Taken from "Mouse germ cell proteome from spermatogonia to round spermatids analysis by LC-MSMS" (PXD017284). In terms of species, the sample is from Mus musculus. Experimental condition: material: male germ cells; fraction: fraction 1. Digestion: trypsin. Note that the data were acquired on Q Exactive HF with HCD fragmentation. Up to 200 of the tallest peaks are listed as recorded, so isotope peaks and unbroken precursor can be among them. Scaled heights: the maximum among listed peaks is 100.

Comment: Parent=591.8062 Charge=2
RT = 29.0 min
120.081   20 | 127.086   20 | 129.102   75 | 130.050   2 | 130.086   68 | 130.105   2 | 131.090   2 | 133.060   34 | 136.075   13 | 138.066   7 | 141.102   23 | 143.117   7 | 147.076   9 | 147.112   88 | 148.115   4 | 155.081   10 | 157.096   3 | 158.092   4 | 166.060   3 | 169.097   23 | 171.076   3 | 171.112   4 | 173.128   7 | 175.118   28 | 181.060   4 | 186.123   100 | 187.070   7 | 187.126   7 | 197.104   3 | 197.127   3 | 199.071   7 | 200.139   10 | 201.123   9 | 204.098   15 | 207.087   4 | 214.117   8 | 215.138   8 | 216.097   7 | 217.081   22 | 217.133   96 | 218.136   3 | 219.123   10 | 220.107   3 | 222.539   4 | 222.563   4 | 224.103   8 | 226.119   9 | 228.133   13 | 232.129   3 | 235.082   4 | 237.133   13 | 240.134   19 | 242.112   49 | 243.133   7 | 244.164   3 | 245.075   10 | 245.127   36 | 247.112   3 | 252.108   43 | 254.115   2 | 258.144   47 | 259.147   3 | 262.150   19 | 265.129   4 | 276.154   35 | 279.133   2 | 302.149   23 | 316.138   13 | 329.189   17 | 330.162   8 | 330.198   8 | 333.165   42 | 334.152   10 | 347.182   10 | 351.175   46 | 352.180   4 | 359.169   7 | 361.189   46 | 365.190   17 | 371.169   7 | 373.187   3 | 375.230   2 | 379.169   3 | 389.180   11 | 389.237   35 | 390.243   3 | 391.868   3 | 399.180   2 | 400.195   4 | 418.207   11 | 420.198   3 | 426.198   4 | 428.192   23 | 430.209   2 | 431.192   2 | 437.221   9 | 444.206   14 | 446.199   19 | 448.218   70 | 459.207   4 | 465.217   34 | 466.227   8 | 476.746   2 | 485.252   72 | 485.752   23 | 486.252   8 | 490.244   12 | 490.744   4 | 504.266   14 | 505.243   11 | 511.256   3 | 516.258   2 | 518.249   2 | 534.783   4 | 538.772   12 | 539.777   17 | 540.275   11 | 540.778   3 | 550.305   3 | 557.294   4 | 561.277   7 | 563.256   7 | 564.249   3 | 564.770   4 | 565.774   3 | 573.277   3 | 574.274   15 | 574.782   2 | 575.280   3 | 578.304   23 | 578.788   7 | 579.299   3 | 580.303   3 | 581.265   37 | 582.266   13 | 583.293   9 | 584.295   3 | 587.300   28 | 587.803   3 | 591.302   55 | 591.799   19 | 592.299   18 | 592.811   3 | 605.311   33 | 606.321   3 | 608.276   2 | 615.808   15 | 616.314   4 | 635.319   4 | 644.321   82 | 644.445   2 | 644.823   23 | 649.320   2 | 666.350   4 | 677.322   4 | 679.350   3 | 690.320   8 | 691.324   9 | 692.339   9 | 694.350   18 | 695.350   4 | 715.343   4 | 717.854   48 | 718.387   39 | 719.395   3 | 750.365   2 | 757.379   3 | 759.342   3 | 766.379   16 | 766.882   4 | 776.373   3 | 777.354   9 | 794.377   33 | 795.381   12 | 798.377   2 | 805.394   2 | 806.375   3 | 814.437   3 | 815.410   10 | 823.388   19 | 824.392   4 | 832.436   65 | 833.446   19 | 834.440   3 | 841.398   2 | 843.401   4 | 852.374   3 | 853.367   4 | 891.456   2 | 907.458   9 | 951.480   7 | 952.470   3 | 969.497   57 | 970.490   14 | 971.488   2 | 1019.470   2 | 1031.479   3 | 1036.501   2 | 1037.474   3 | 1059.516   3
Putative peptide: NVHNITDLEK - confident, 99%
Calculated mass: 1181.6041 Da
Precursor mass error: -5.2 ppm
Share of listed intensity explained: 47%
Bond coverage: 9 of 9
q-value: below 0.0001
Ion assignments: y1-H2O at 129.102, y1-NH3 at 130.086, y1-H2O iso1 at 130.105, y1-NH3 iso1 at 131.090, y1 at 147.112, y1 iso1 at 148.115, a2 at 186.123, a2 iso1 at 187.126, IT-H2O internal at 197.127, TD-H2O internal at 199.071, NI-CO internal at 200.139, b2 at 214.117, IT internal at 215.138, TD internal at 217.081, NI internal at 228.133, VH internal at 237.133, LE internal at 243.133, HN internal at 252.108, y2-H2O at 258.144, y2-H2O iso1 at 259.147, y2 at 276.154, ITD internal at 330.162, b3-H2O at 333.165, b3-NH3 at 334.152, b3 at 351.175, b3 iso1 at 352.180, HNI internal at 365.190, b7-NH3 2+ at 389.180, y3 at 389.237, y3 iso1 at 390.243, a4 at 437.221, NITD internal at 444.206, TDLE internal at 459.207, b4 at 465.217, y8 2+ at 485.252, y8 2+ iso1 at 485.752, y4-H2O at 486.252, y4 at 504.266, y9 2+ at 534.783, a5 at 550.305, b5-NH3 at 561.277, b5 at 578.304, parent-NH3 2+ at 583.293, y5-H2O at 587.300, y5 at 605.311, b6 at 679.350, y6 at 718.387, y6 iso1 at 719.395, a7 at 766.379, b7-H2O at 776.373, b7-NH3 at 777.354, b7 at 794.377, b7 iso1 at 795.381, y7-NH3 at 815.410, y7 at 832.436, y7 iso1 at 833.446, b8 at 907.458, y8-H2O at 951.480, y8-NH3 at 952.470, y8 at 969.497, b9-NH3 at 1019.470, b9 at 1036.501